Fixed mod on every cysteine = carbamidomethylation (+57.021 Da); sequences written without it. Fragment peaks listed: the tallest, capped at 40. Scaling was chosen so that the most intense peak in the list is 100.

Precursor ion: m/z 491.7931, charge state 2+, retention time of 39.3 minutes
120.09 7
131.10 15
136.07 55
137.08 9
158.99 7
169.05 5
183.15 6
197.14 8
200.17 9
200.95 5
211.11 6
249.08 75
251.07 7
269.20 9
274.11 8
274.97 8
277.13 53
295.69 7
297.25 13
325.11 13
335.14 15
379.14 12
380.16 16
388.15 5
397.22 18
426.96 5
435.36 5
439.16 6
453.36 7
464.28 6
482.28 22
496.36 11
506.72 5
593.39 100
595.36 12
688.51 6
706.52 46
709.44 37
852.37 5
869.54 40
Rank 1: LYLPVQNK[Label:13C(6)15N(2)]
Est. probability: 99%
Alternative assignments: none
Formula: C40[13C]6H75N9[15N]2O12
Cleavages seen: 6 of 7
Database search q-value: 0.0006
Observed mass: 981.572 Da
Peak annotations: y5 (593.39); a2 or y4²⁺ (249.08); imm Y (136.07); b2 (277.13); y6 (706.52); y7 (869.54); y3 (397.22); y3-NH3 (380.16); y5²⁺ (297.25); y4 (496.36); y2 (269.20); y6-H2O (688.51); y7²⁺ (435.36)

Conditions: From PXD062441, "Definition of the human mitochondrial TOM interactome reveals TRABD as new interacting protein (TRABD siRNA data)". The sample originates from Homo sapiens. The peptides result from digestion with trypsin. The mass spectrometer used was Orbitrap Ascend, with HCD as the fragmentation method. Low-resolution MS/MS; allow 0.5 m/z on fragment masses.